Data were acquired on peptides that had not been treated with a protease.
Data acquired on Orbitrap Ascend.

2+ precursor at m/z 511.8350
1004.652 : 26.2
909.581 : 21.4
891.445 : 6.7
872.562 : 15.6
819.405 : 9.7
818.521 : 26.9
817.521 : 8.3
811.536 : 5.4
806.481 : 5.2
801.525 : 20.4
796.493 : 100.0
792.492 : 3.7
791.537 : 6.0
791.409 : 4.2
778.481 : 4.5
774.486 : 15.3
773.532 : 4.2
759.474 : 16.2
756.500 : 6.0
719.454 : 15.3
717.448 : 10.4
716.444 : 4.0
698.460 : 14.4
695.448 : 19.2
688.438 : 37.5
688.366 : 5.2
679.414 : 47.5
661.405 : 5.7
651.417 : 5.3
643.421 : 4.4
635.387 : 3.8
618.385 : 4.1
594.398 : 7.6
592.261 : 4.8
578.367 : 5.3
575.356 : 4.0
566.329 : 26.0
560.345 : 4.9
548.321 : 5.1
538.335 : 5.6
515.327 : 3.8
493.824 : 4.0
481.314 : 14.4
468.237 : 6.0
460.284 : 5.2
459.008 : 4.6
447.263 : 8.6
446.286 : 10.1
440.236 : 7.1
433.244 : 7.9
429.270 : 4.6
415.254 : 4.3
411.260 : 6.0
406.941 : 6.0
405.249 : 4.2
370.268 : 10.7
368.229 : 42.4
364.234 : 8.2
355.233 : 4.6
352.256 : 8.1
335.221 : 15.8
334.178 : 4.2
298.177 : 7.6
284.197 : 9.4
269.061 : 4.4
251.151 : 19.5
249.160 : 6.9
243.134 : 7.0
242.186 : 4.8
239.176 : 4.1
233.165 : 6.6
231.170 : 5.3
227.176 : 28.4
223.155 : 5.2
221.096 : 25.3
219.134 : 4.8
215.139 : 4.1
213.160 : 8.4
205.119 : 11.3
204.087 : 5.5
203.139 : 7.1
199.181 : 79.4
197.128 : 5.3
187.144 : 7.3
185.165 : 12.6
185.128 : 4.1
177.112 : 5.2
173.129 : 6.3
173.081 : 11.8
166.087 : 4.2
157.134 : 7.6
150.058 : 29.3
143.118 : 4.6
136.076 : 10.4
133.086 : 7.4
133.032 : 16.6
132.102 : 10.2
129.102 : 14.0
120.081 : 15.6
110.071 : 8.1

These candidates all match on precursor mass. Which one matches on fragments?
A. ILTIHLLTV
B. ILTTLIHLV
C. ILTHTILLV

Select B (ILTTLIHLV).

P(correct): 0.99
Ions assigned: 110.071 (imm H), 199.181 (a2+), 213.160 (y2-H2O+), 227.176 (b2+), 231.170 (y2+), 364.234 (int(LIH)), 368.229 (y3+), 411.260 (b4-H2O+), 429.270 (b4+), 446.286 (y8-H2O++), 481.314 (y4+), 594.398 (y5+), 695.448 (y6+), 774.486 (b7-H2O+), 778.481 (y7-H2O+), 792.492 (b7+), 796.493 (y7+), 909.581 (y8+)